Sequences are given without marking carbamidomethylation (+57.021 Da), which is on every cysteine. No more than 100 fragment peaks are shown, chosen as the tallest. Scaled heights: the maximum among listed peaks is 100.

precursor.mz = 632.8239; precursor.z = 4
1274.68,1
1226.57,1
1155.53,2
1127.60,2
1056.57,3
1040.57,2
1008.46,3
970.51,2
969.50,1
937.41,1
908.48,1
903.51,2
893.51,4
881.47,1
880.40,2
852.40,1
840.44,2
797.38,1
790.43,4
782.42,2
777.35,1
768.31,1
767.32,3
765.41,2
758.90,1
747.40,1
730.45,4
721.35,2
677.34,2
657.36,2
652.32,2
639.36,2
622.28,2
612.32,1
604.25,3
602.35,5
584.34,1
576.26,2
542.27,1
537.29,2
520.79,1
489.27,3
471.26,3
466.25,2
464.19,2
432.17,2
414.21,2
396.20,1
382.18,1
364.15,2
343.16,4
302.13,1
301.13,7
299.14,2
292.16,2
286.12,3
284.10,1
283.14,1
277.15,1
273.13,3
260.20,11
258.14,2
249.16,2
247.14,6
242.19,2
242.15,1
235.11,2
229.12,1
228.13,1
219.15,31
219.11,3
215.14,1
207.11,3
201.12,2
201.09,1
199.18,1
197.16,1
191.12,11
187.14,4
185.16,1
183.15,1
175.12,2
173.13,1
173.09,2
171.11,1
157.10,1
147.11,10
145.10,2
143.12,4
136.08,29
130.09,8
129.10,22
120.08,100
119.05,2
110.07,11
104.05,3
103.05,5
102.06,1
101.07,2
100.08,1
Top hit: FVATMYHYLQFAYYKLNDLK
Reliability: confident
Monoisotopic mass: 2527.2610 Da | Mass error: +2.2 ppm | Share of listed intensity explained: 76% | Precursor neutral mass: 2527.266 Da | Order not fixed by the main ion series: F1-V2, A3-Y6, H7-Q10, N17-D18
Labelled peaks: 147.11 y1; 260.20 y2; 489.27 y4; 602.35 y5; 730.45 y6; 893.51 y7; 1056.57 y8; 1127.60 y9; 1274.68 y10; 908.48 y14++; 247.14 b2; 129.10 y1-H2O; 130.09 y1-NH3; 242.19 y2-H2O; 471.26 y4-H2O; 584.34 y5-H2O; 219.15 a2; 143.12 int. VA-CO; 145.10 int. AT-CO; 171.11 int. VA; 173.09 int. AT; 191.12 int. FA-CO; 201.12 int. DL-CO; 207.11 int. AY-CO; 219.11 int. FA; 228.13 int. LN; 229.12 int. DL; 235.11 int. AY; 242.15 int. LQ; 249.16 int. YL-CO; 273.13 int. YH-CO; 277.15 int. YL; 292.16 int. YK; 301.13 int. YH; 343.16 int. LND; 382.18 int. FAY; 414.21 int. HYL; 432.17 int. MYH; 464.19 int. YHY; 542.27 int. HYLQ; 101.07 Imm-Q; 104.05 Imm-M; 110.07 Imm-H; 120.08 Imm-F; 136.08 Imm-Y

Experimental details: The specimen is from Homo sapiens. Conditions of this sample: material: primary fibroblasts; treatment: untreated control; extract: cytoplasmic fraction; method: LC-MS/MS data-dependent, Q Exactive, label-free. Proteins were cut into peptides with trypsin. Frag. method: HCD.